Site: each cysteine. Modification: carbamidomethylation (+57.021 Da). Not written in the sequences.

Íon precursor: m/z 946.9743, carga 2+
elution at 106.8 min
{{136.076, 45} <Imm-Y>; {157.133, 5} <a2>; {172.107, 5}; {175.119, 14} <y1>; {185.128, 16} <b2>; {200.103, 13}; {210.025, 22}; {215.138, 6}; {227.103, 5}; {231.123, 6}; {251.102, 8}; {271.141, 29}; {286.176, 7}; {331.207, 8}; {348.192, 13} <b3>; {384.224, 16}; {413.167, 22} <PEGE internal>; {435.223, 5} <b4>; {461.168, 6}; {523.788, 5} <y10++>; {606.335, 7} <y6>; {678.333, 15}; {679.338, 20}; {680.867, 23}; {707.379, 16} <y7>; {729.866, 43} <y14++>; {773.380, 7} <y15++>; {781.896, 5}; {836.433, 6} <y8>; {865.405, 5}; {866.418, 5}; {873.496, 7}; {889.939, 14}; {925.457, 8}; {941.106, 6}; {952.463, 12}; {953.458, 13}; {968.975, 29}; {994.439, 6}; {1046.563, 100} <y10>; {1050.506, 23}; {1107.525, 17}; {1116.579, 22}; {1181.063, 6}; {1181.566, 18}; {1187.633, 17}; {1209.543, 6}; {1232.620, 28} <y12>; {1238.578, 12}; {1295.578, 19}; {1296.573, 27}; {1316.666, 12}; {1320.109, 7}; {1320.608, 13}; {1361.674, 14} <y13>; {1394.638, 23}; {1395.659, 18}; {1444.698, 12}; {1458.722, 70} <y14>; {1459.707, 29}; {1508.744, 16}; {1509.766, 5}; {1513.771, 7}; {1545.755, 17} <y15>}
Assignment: IAYSPEGEPLETGGGIFR
Conf.: very high
Also possible: none close
Modified residues: none; Chemical formula: C85H129N21O28; Theoretical neutral mass: 1891.9316 Da; Error: +1.3 ppm; Explained intensity: 42%; From protein: N-acetylmuramate alpha-1-phosphate uridylyltransferase (murU, Q9I5U0); Position in protein: 74-91; Species: Pseudomonas aeruginosa; Precursor neutral mass: 1891.934 Da; Order not shown by the fragments: I1-A2, G7-E8, P9-L10, G13-F17

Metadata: Biological source: Pseudomonas aeruginosa PAO1. Experimental condition: strain: PAO1; material: cell lysate; medium: iron-starvation medium. Digestion enzyme: trypsin. MS/MS acquired on Q Exactive.